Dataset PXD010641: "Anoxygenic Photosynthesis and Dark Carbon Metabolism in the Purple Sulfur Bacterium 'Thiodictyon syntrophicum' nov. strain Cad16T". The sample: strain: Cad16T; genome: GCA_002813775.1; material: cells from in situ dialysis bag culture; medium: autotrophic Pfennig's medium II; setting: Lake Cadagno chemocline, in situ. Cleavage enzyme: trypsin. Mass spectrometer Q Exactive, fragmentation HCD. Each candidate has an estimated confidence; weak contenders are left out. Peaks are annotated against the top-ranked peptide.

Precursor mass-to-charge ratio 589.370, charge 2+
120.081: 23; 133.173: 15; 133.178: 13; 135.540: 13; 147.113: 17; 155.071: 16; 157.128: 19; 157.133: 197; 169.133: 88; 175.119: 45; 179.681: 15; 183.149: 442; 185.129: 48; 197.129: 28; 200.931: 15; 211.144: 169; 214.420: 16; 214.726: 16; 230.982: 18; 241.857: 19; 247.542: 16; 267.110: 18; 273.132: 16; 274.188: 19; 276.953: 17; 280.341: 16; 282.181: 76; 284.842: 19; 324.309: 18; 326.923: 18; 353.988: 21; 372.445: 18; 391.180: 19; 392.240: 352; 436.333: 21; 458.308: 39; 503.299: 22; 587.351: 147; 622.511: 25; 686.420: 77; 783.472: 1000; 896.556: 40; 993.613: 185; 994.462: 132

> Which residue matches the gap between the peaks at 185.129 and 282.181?
Measured gap 97.052 versus residue mass 97.053: a match to proline (P).

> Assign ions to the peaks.
y1 +R: 175.119
y2 +V: 274.188
y4 +AI: 458.308
y5 +E: 587.351
y6 +V: 686.420
y7 +P: 783.472
y7++: 392.240
y8 +L: 896.556
y9 +P: 993.613
b2 +LA: 185.129
b3 +P: 282.181
a2: 157.133
PV-CO internal: 169.133
PL-CO internal: 183.149
PV internal: 197.129
PL internal: 211.144

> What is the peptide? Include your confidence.
LAPLPVEAIVR [confident]

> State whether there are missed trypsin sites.
No missed sites.

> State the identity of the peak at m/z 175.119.
Identity of m/z 175.119: y1 - the last residue (R), charge 1+.

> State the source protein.
Phosphoribosylaminoimidazole-succinocarboxamide synthase (purC, A0A2K8U841), residues 104 to 114.

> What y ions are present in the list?
y1, y2, y4, y5, y6, y7, y8 and y9.